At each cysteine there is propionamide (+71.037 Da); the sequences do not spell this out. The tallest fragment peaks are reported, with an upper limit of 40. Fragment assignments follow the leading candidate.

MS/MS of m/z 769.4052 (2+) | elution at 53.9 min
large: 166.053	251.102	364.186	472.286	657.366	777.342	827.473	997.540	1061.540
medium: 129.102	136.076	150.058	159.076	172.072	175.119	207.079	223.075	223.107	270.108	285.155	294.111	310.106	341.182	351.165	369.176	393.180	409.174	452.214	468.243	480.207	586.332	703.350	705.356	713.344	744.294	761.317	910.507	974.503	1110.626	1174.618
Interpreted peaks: immonium Y = 136.076, y1 = 175.119, a2 = 223.107, b2 = 251.102, b3 = 364.186, y4 = 472.286, y5 = 586.332, y6 = 657.366, y8 = 827.473, y9-CH4SO = 910.507, y9 = 974.503, y10-CH4SO = 997.540, y10 = 1061.540, y11-CH4SO = 1110.626, y11 = 1174.618
Call: SYLLSM[Oxidation]GIANPVTR
Probability correct: 99%
Calculated mass: 1536.7970 Da | Mass error: -0.8 ppm | Share of listed intensity explained: 49% | Cleavages seen: 9 of 13 | Neutral mass: 1536.796 Da

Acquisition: Sampled organism(s): Bos taurus. Recorded for this sample: strain: German Holstein; material: kidney cortex and medulla; medium: total mixed ration, 15% crude protein. Digestion enzyme: trypsin. The mass spectrometer was Q Exactive HF.